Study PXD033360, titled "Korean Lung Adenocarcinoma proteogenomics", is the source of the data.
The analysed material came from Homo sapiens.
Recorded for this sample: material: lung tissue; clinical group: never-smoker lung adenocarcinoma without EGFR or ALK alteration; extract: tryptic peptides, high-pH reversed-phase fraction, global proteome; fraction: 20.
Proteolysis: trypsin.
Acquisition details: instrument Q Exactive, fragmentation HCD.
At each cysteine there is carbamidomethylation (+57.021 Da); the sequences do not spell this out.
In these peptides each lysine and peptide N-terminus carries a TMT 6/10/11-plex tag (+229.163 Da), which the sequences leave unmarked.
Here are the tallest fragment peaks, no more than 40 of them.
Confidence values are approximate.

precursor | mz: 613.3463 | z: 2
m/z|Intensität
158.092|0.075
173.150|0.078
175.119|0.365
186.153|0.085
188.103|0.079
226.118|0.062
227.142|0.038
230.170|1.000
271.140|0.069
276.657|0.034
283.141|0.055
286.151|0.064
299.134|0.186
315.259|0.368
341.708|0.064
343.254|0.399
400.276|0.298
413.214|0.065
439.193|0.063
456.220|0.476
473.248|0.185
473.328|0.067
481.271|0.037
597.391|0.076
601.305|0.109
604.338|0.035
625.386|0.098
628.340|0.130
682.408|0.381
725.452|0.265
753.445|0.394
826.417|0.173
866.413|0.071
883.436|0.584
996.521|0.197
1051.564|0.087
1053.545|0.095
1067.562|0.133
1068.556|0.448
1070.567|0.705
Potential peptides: {"LGPQGAP(ox)GQR": "75%", "other": "25%"}
Measured neutral mass: 1224.678 Da
What each peak is: 175.119 is y1; 473.248 is y4; 601.305 is y6; 826.417 is y8; 883.436 is y9; 343.254 is b1; 400.276 is b2; 625.386 is b4; 682.408 is b5; 753.445 is b6; 1051.564 is b9; 158.092 is y1-17; 286.151 is y2-17; 456.220 is y4-17; 866.413 is y9-17; 315.259 is a1; 597.391 is a4; 725.452 is a6; 604.338 is parent-18^2; 226.118 is internal-PQ; 283.141 is internal-GPQ; 299.134 is internal-P(ox)GQ; 230.170 is intact tag